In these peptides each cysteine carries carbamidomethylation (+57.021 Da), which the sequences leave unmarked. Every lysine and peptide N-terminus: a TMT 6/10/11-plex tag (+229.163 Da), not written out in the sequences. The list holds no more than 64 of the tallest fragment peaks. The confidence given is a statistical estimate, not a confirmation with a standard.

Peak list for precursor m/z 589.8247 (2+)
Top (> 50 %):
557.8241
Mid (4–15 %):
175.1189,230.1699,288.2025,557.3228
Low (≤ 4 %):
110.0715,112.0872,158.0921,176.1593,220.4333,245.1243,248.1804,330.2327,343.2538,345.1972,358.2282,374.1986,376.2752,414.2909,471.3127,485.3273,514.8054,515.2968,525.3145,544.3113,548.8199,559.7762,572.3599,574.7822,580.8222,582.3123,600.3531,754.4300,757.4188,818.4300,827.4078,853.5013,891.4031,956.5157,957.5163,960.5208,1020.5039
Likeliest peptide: QLEM(ox)AVSR 0.90
Modified residues: oxidation on M4
Monoisotopic mass: 1177.6328 Da
Error: +1.7 ppm
Protein match: Acetylglutamate kinase (argB, A0A6P1ZMI7)
Position in protein: 137-144
Taxon: Oceanidesulfovibrio marinus
Order not shown by the fragments: M4-A5, V6-S7
Ion assignments: imm(R-NH3) (112.0872); y1-NH3 (158.0921); y1 (175.1189); intact tag (230.1699); y2-NH3 (245.1243); a1 (330.2327); b1 (358.2282); b2 (471.3127); y5-CH4SO (515.2968); prec-CH4SO²⁺ (557.8241); a3 (572.3599); prec-H2O²⁺ (580.8222); b3 (600.3531); b5-CH4SO (754.4300); y7-CH4SO (757.4188); b5 (818.4300); b6-CH4SO (853.5013)

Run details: The sample was prepared from Oceanidesulfovibrio marinus. The sample: run type: fraction series; strain: CS1; material: cells. The protease used was trypsin. Mass spectrometer Q Exactive Plus, fragmentation HCD.